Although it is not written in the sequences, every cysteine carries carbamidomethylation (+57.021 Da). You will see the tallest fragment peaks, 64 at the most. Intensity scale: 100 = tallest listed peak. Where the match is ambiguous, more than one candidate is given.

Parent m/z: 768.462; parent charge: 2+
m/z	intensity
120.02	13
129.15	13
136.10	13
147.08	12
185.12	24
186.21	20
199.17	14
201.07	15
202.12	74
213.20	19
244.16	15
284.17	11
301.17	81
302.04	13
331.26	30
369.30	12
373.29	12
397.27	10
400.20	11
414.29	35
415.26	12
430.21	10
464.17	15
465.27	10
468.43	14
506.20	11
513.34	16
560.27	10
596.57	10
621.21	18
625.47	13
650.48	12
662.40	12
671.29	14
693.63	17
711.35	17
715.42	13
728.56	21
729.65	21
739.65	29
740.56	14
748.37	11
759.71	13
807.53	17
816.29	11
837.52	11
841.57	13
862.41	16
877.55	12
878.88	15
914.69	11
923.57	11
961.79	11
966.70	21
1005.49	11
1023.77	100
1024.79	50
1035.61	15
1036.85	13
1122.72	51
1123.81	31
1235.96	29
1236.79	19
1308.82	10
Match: SNVLVGNLPVLVSPK - very high, 99%
Modified residues: none
Explained intensity: 58%
Backbone bonds with an ion: 10 of 14
From protein: Proteophosphoglycan ppg4, related (TGME49_224540, S8F0G0)
Location: 2518-2532
Protein's organism: Toxoplasma gondii
Observed mass: 1534.909 Da
Residues whose order the peaks leave open: S1-N2, N7-L8, P9-L11
Interpreted peaks: y1 (147.08); y2 (244.16); y3 (331.26); y4 (430.21); y7 (739.65); y9 (966.70); y10 (1023.77); y11 (1122.72); y12 (1235.96); b2 (202.12); b3 (301.17); b4 (414.29); b5 (513.34); y1-H2O (129.15); y6-NH3 (625.47); b2-NH3 (185.12); b3-NH3 (284.17); b4-NH3 (397.27); b9-NH3 (877.55); p-H2O 2+ (759.71); b4 iso1 (415.26); y7 iso1 (740.56); y10 iso1 (1024.79); y11 iso1 (1123.81); y12 iso1 (1236.79)

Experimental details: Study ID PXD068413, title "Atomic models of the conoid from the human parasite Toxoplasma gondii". Source species: Toxoplasma gondii. Cryo-EM structures of the Toxoplasma gondii conoid complexes were determined and conoid proteins identified. Proteomics of isolated conoid preparations (gel-separated, pooled sections) supported protein identification; a single run is deposited. Enzyme: trypsin. Mass spectrometer used: Orbitrap Eclipse. Low-resolution MS/MS; allow 0.5 m/z on fragment masses.